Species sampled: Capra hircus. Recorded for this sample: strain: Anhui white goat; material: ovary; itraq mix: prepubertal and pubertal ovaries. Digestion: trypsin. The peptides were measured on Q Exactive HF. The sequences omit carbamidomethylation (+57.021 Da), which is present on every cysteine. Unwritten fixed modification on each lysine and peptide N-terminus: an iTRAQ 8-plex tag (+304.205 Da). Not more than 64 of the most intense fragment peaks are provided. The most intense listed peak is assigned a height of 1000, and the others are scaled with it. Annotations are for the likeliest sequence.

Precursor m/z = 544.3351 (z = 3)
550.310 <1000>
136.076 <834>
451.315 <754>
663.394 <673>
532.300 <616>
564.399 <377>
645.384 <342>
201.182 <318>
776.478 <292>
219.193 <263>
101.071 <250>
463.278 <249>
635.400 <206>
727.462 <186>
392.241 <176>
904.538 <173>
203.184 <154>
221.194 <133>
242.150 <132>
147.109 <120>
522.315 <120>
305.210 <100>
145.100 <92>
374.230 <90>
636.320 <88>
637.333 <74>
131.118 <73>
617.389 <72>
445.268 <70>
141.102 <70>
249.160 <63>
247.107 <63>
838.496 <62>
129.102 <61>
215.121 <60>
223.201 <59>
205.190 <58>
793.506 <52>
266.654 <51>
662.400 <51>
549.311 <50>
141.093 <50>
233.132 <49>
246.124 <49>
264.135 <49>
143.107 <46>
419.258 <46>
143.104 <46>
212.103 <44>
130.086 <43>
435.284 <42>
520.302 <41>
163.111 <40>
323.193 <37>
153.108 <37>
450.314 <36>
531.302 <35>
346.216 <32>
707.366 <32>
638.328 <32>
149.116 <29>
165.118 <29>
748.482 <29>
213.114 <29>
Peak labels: {"451.315": "y1 +K", "564.399": "y2 +L", "727.462": "y3 +Y", "392.241": "b1 +S", "463.278": "b2 +A", "550.310": "b3 +S", "663.394": "b4 +I", "776.478": "b5 +L", "904.538": "b6 +Q", "838.496": "y4-NH3", "445.268": "b2-H2O", "532.300": "b3-H2O", "645.384": "b4-H2O", "435.284": "a2", "522.315": "a3", "635.400": "a4", "748.482": "a5", "242.150": "LQ internal", "101.071": "imm. Q", "136.076": "imm. Y", "305.210": "whole tag"}
Match: SASILQYLK 0.99
Modified residues: only the fixed ones; Precursor error: -4.9 ppm; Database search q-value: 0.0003; Measured neutral mass: 1629.983 Da; Order not fixed by the main ion series: none